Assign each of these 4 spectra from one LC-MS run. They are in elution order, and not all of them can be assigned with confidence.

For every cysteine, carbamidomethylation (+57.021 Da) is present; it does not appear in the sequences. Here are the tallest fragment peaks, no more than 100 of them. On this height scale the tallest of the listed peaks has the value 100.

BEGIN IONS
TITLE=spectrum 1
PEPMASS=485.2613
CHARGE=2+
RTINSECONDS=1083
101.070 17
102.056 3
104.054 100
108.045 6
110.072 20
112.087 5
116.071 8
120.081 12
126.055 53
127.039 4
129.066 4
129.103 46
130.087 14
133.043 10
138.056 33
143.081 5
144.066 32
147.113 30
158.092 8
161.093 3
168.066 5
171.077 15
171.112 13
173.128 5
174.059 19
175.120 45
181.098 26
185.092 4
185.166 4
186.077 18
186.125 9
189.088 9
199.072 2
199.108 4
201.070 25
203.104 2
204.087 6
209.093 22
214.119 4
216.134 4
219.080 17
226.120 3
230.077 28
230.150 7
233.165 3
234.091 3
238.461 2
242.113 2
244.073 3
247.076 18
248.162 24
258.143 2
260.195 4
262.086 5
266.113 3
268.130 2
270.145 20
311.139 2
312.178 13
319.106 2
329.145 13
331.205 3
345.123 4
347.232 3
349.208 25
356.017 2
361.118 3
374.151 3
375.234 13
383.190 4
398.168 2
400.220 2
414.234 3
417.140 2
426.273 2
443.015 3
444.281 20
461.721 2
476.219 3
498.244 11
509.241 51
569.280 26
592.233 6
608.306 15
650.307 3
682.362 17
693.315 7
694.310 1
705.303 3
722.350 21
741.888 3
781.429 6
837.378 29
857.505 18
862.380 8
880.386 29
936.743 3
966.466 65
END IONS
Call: STVLAGEHR (confidence 90%)
Chemical formula: C40H68N14O14
Precursor error: +4.2 ppm
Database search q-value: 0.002
Peaks accounted for: {"102.056": "Imm-E", "110.072": "Imm-H", "112.087": "Imm-R-NH3", "158.092": "y1-NH3", "161.093": "a2", "171.077": "b2-H2O", "175.120": "y1", "189.088": "b2", "270.145": "b3-H2O", "312.178": "y2", "498.244": "y4", "569.280": "y5", "682.362": "y6", "781.429": "y7"}

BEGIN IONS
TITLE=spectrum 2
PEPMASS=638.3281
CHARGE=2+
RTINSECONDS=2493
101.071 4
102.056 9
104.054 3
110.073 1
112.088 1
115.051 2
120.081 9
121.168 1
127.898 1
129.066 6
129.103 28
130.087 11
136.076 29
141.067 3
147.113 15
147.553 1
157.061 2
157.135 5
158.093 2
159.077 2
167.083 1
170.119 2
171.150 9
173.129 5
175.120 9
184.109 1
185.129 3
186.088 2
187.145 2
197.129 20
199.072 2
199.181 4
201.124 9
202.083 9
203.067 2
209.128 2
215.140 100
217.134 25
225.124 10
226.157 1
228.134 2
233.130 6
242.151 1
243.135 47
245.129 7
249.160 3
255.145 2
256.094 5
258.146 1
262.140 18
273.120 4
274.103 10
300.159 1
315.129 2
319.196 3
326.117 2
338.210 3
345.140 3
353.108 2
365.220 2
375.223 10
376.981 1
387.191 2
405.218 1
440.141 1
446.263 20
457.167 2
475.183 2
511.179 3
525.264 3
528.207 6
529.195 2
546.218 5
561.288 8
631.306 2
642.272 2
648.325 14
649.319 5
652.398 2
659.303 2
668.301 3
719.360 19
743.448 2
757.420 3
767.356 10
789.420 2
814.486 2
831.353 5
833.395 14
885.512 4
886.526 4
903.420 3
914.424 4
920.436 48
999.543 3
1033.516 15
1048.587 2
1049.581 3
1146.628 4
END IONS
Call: unidentified

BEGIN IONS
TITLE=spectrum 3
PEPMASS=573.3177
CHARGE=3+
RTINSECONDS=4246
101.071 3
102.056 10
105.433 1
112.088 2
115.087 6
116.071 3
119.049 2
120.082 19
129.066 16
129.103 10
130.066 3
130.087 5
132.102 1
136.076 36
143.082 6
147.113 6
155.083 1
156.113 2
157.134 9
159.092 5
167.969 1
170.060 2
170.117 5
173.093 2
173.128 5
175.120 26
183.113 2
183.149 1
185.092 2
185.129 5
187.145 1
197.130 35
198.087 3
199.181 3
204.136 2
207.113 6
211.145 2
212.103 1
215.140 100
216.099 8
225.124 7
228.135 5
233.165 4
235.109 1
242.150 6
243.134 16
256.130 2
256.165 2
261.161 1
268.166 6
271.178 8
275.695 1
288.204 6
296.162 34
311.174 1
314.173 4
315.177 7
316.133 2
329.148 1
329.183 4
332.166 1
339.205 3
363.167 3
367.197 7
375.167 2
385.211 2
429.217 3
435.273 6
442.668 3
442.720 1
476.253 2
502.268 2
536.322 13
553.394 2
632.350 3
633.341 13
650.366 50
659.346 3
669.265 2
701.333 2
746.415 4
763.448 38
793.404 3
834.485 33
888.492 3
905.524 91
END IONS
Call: unknown

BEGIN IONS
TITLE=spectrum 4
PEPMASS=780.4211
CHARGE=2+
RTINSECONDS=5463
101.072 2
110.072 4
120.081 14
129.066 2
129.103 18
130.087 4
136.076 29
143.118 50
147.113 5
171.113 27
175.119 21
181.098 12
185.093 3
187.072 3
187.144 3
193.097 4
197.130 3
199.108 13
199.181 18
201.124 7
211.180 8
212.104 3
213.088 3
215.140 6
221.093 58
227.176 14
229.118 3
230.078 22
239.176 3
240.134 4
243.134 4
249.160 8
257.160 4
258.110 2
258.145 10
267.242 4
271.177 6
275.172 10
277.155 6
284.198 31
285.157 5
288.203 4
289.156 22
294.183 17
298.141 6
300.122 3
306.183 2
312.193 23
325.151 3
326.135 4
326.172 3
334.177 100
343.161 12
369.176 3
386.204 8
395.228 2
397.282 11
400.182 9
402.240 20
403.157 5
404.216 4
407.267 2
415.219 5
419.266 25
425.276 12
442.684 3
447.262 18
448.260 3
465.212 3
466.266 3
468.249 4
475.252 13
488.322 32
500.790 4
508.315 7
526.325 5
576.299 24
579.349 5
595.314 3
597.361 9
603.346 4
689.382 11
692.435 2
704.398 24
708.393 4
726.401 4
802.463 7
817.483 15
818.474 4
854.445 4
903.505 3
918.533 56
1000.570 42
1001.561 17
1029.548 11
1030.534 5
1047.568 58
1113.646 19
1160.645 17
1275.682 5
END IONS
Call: none found
Some peaks fit a peptide that may have been co-isolated: YGLILPTLLTAEQK (2+), giving y1 147.113, b2 221.093, y2 275.172, b3 334.177, y3 404.216, b4 447.262, y4 475.252, y5 576.299, y6 689.382, y7 802.463, y9 1000.570, y10 1113.646

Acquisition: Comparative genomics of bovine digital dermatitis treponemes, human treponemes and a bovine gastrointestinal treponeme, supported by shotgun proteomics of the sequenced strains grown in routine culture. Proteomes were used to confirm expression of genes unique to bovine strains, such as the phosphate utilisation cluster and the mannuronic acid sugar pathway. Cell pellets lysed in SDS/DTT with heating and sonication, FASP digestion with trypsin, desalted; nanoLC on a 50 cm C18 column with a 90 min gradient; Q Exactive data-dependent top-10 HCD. Experimental condition: organism: Treponema sp. T19; material: cell pellet. Protein digestion was performed with trypsin. MS/MS acquired on Q Exactive.